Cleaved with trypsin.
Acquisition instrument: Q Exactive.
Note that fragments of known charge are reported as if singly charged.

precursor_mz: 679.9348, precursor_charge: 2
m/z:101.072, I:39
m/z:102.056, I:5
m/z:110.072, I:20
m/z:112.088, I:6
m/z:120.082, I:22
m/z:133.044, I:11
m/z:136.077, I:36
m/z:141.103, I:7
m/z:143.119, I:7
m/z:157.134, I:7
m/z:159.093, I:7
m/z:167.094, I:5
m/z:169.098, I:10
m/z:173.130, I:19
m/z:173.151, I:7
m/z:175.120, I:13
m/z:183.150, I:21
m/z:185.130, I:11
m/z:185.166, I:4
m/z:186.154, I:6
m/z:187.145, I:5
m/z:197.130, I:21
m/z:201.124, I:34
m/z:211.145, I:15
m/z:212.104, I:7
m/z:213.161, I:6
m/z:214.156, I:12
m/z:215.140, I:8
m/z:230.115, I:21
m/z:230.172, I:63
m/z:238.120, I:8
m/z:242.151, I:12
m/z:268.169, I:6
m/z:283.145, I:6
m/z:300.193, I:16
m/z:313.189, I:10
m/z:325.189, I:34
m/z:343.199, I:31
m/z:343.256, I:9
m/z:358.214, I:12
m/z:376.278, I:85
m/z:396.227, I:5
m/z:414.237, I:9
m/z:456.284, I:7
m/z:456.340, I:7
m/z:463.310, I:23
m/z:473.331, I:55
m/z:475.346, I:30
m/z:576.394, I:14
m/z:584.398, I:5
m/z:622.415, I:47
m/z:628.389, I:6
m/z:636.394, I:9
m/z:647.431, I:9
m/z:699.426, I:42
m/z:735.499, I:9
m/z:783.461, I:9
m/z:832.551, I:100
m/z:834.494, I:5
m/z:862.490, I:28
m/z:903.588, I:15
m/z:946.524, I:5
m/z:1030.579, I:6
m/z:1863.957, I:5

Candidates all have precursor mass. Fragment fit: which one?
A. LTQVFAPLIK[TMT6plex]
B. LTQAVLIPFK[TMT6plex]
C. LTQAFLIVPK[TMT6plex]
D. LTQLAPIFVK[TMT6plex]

D
b and y ions matched in the spectrum: 3 for A, 4 for B, 5 for C and 9 for D.

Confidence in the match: 0.99
Peak labels: {"101.072": "immonium Q", "120.082": "immonium F", "187.145": "a2", "197.130": "b2-H2O", "215.140": "b2", "230.172": "tag ion", "313.189": "int QLA", "325.189": "b3-H2O", "343.199": "b3", "358.214": "int PIF", "376.278": "y1", "414.237": "int TQLA", "456.284": "b4", "475.346": "y2", "622.415": "y3", "735.499": "y4", "832.551": "y5", "903.588": "y6"}